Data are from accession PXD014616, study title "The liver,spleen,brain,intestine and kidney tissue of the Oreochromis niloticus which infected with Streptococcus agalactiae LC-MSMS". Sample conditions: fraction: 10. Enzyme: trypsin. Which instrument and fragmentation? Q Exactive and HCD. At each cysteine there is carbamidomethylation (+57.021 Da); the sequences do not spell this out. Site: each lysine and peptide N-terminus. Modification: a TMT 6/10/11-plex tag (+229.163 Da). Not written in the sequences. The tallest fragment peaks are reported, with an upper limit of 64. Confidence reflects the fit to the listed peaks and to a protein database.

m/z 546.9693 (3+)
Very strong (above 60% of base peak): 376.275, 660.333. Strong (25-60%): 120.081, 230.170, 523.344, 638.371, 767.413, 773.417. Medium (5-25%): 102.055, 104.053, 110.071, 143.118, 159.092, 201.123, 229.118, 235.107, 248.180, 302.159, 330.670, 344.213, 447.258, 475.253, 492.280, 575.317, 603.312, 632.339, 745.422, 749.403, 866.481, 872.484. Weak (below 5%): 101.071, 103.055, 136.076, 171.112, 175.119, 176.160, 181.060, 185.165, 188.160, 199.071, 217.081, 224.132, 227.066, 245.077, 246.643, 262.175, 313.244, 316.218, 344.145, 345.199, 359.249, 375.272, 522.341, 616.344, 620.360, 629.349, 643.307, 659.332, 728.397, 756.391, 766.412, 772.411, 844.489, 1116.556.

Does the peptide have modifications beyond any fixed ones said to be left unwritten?
None to report.

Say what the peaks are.
376.275: y1 +K; 523.344: y2 +F; 262.175: y2^2+; 638.371: y3 +D; 767.413: y4 +E; 866.481: y5 +V; 344.213: b1 +N; 475.253: b2 +M; 603.312: b3 +Q; 660.333: b4 +G; 773.417: b5 +L; 872.484: b6 +V; 1116.556: b8 +ED; 359.249: y1-NH3; 620.360: y3-H2O; 749.403: y4-H2O; 643.307: b4-NH3; 756.391: b5-NH3; 316.218: a1; 447.258: a2; 575.317: a3; 632.339: a4; 745.422: a5; 844.489: a6; 143.118: int. GL-CO; 171.112: int. GL; 201.123: int. VE-CO; 217.081: int. ED-CO; 227.066: int. ED-H2O; 229.118: int. VE; 245.077: int. ED; 344.145: int. VED; 101.071: immonium Q; 102.055: immonium E; 104.053: immonium M; 120.081: immonium F; 230.170: intact tag

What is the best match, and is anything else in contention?
1) NMQGLVEDFK [0.99]